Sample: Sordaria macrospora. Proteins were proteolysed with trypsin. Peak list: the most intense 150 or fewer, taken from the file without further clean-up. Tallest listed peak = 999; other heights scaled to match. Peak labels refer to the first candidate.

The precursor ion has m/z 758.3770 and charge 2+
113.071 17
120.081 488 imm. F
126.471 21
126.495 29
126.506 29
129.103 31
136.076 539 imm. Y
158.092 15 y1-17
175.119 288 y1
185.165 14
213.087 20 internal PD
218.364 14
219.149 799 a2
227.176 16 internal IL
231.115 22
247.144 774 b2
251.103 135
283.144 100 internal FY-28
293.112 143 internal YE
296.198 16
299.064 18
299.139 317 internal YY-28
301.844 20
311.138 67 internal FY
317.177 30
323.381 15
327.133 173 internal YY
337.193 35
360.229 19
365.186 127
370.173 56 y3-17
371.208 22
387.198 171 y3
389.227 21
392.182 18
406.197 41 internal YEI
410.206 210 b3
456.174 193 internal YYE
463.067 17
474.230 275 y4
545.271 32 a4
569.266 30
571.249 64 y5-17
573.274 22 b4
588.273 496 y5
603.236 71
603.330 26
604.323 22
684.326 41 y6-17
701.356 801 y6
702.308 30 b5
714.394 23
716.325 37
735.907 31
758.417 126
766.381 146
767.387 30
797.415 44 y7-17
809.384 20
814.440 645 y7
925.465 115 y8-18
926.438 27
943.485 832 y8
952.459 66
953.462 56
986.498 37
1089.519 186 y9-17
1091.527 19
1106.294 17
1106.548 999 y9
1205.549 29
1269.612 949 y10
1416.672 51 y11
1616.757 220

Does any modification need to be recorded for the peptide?
No, none.

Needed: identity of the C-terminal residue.
Arginine, i.e. R.

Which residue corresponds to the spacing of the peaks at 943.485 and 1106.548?
The separation is 163.063, consistent with tyrosine (Y) at residue mass 163.063.

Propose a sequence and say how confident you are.
VFYYEILNSPDR
Confidence in the match: 99%

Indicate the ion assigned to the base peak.
The peak at m/z 1106.548 is the ion y9, which here means the last 9 residues (YEILNSPDR), charge 1+.

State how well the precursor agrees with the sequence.
The theoretical m/z is 758.3775, which gives an error of -0.7 ppm.